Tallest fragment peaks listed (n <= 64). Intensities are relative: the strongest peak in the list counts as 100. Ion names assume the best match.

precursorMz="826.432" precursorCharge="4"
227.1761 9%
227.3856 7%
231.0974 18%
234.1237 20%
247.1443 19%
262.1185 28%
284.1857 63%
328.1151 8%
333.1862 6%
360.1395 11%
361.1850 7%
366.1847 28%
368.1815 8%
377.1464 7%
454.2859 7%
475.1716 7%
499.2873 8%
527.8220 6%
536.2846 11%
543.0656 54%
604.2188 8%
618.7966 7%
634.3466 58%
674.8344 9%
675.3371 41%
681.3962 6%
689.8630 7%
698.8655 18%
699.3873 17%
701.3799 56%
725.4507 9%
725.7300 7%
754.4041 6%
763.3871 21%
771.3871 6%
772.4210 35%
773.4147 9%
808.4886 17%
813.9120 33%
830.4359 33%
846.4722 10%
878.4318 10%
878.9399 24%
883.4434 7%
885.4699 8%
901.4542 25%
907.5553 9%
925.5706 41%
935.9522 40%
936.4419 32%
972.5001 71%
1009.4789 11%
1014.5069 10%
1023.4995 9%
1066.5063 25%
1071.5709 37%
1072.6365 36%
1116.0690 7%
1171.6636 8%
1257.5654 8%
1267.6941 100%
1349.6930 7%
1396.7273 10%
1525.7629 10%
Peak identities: b2+ (227.1761), internal ET (231.0974), internal NF-CO (234.1237), internal VF (247.1443), internal NF (262.1185), internal ETE (360.1395), internal FVN (361.1850), internal NFD (377.1464), b8-H2O++ (454.2859), internal IKEQ (499.2873), b9-H2O++ (527.8220), y10++ (536.2846), y12++ (634.3466), y13-H2O++ (689.8630), y13++ (698.8655), y6+ (701.3799), b6+ (725.4507), y7-H2O+ (754.4041), y14++ (763.3871), y7+ (772.4210), b7-H2O+ (808.4886), y15++ (813.9120), b14-NH3++ (830.4359), y16++ (878.4318), y8-H2O+ (883.4434), y8+ (901.4542), b8-H2O+ (907.5553), b8+ (925.5706), y17++ (935.9522), y9+ (972.5001), y18++ (1009.4789), y19++ (1066.5063), y10+ (1071.5709), b9+ (1072.6365), y12+ (1267.6941), y13+ (1396.7273), y14+ (1525.7629)
Possible peptides:
  IIKEQLTVFVNFDETEEPVVAEAPKEEAK, almost certain, 99%
Mods: none
Formula: C149H236N34O50
Share of listed intensity explained: 68%
From protein: DNA-directed RNA polymerase subunit alpha (rpoA, Q1D748)
Species: Myxococcus xanthus
Neutral mass: 3301.699 Da
Order not fixed by the main ion series: K3-L6, T7-V8, P18-V19, P24-K29

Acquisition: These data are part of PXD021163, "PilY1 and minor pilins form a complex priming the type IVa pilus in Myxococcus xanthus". The origin of the sample is Myxococcus xanthus DK 1622. Sample details: strain: DK1622 derivative. Peptides were generated by digestion with trypsin. For these measurements the instrument was Q Exactive.